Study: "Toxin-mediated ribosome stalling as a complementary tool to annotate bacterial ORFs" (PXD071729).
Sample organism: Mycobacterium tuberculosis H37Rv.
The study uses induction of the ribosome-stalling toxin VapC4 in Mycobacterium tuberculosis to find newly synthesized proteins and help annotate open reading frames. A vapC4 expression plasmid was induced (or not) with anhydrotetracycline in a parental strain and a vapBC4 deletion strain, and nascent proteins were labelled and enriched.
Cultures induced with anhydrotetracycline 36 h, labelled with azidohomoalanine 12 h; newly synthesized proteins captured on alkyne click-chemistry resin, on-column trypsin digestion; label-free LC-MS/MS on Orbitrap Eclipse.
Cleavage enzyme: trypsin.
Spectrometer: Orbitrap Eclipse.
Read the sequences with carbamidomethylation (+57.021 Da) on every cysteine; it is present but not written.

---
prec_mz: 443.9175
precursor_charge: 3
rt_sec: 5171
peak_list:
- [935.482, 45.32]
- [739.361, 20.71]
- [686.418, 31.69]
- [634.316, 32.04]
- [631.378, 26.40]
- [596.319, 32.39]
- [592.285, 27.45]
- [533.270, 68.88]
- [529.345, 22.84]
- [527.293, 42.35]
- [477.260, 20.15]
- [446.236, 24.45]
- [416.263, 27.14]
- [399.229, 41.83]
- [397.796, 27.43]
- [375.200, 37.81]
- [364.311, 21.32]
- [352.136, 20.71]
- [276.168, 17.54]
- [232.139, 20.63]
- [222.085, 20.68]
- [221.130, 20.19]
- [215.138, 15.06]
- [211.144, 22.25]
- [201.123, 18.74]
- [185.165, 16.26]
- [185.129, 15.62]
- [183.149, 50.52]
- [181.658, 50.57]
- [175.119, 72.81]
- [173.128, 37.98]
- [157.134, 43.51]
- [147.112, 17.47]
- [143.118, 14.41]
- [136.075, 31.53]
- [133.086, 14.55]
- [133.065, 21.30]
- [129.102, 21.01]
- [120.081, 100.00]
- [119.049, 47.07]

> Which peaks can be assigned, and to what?
| m/z | ion |
|---|---|
| 175.12 | y1 |
| 375.20 | y3 |
| 446.24 | y4 |
| 533.27 | y5 |
| 634.32 | y6 |
| 935.48 | y9 |
| 185.13 | b2 |
| 157.13 | a2 |

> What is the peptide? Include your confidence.
ALPLTSLTSAAER
Match confidence: 0.99
Could also be: none close